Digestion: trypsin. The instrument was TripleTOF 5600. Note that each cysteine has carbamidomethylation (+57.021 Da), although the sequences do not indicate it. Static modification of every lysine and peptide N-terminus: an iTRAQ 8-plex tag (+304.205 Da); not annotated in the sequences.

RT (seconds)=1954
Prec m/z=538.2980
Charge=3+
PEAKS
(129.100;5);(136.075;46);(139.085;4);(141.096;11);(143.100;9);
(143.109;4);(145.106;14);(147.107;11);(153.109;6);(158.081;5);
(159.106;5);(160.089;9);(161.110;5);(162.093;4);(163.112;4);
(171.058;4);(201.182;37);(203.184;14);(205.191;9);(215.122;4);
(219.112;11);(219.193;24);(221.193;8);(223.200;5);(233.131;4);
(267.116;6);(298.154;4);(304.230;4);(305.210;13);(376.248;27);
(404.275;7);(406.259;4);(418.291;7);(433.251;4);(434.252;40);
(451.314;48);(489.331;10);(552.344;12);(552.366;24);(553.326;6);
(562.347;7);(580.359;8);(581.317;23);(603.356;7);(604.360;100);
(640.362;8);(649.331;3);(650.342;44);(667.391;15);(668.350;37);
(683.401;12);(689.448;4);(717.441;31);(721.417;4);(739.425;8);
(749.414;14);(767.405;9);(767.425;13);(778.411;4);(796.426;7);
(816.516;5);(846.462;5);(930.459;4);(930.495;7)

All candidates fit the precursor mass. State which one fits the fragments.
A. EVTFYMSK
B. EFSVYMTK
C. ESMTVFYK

(B)

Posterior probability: 99%
Interpreted peaks:
  451.31 y1
  552.37 y2
  683.40 y3
  846.46 y4
  434.25 b1
  581.32 b2
  668.35 b3
  767.43 b4
  650.34 b3-H2O
  749.41 b4-H2O
  406.26 a1
  553.33 a2
  640.36 a3
  739.43 a4
  136.08 immonium Y
  305.21 cleaved tag